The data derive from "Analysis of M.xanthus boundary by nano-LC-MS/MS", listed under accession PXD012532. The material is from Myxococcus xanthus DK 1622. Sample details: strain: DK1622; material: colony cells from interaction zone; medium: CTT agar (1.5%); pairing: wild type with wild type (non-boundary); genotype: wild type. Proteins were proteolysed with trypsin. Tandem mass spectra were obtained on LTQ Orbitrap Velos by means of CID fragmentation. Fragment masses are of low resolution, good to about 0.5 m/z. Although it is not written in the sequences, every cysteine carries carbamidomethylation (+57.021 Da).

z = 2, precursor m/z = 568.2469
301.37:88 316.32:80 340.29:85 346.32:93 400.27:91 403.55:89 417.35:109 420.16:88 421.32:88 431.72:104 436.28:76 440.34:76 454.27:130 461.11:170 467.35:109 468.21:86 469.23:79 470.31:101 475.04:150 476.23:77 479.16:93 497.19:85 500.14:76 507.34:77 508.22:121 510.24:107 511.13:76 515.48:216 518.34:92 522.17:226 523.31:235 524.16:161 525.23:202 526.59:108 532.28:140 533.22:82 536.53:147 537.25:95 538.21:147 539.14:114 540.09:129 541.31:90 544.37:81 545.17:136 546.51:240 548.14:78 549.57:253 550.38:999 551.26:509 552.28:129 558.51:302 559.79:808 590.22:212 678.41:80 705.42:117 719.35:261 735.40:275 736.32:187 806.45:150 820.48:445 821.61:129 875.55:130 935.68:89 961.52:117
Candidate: SDITEEDGNR
ID confidence: 0.99
Mods: none; Calculated monoisotopic mass: 1134.4789 Da; Precursor mass error: +0.3 ppm; Explained intensity: 16%; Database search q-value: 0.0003; Protein: Probable ATP-binding protein YbiT (MXAN_4586, Q1D3L9); Location: 104-113; Neutral mass: 1134.479 Da
Marked peaks: 316.32 [b3+], 346.32 [y3+], 417.35 [b4+], 461.11 [y4+], 467.35 [y8++], 590.22 [y5+], 719.35 [y6+], 820.48 [y7+], 821.61 [y7+ isotope], 961.52 [b9+]